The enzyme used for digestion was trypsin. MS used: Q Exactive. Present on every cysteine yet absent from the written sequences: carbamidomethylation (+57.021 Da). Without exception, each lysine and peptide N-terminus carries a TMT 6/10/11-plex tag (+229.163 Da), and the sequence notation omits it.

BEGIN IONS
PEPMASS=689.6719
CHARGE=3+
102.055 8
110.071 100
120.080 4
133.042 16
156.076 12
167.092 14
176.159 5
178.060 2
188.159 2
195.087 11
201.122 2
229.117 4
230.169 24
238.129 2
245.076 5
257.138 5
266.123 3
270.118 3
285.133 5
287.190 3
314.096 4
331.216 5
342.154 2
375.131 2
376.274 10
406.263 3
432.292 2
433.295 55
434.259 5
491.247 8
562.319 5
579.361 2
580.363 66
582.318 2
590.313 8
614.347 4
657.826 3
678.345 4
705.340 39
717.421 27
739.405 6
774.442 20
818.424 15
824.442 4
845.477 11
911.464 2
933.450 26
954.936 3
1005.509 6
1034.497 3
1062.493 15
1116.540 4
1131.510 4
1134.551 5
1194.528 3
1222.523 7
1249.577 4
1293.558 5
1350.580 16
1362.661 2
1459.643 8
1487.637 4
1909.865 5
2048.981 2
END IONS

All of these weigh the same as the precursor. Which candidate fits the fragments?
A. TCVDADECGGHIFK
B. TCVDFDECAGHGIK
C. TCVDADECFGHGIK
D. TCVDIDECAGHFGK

Answer: D, TCVDIDECAGHFGK. How many b and y ions does each candidate match? 6 for A, 6 for B, 6 for C and 21 for D.

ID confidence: 99%
Annotated peaks: E immonium 102.055; H immonium 110.071; F immonium 120.080; C(cam) immonium 133.042; GH-CO internal 167.092; GH internal 195.087; DI-CO internal 201.122; DI internal 229.117; tag ion 230.169; DE internal 245.076; HF-CO internal 257.138; AGH internal 266.123; HF internal 285.133; b1 331.216; GHF internal 342.154; CVD internal 375.131; y1 376.274; y2 433.295; b2 491.247; a3 562.319; y3 580.363; b3 590.313; b4 705.340; y4 717.421; y5 774.442; b5 818.424; y6 845.477; b6 933.450; y7 1005.509; a7 1034.497; b7 1062.493; y8-H2O 1116.540; y8 1134.551; a8 1194.528; b8 1222.523; y9 1249.577; b9 1293.558; b10 1350.580; y10 1362.661; a11 1459.643; b11 1487.637